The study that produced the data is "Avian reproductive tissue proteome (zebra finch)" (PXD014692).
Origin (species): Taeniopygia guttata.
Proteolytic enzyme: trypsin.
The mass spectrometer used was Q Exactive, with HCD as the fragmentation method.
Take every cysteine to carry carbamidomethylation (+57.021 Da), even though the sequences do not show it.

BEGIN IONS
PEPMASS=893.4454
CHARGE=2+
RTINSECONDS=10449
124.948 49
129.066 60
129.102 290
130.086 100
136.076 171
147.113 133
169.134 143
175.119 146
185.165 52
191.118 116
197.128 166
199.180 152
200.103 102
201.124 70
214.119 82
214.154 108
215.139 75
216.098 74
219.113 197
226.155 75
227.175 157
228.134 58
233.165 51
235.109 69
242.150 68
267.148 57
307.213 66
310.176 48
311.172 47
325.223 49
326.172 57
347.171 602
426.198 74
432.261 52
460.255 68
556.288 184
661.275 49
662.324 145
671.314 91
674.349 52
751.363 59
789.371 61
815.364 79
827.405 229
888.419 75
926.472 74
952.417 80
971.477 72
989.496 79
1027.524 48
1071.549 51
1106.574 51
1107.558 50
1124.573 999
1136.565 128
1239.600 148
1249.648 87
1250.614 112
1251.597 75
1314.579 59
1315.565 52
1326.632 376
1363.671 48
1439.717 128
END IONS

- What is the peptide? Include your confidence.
  FAQISDPTVGVDFFSR, confident, 99%

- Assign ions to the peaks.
  y1 175.119 | a2 191.118 | internal AQ 200.103 | internal IS 201.124 | internal QI-CO 214.154 | b2 219.113 | internal FS 235.109 | internal QI 242.150 | b3 347.171 | a4 432.261 | b4 460.255 | y4 556.288 | y5 671.314 | y7 827.405 | y8 926.472 | y9 1027.524 | y10 1124.573 | y11 1239.600 | y12 1326.632 | y13 1439.717
Probable co-eluting peptide: KPVEGYDISFLITNFHTEQM(ox)YK/3 at m/z 892.77, with y1 147.113 | b2 226.155 | y2 310.176 | b3 325.223 | b6 674.349 | y6 815.364 | y7 952.417 | b9 989.496 | b10 1136.565 | b11 1249.648 | y10 1314.579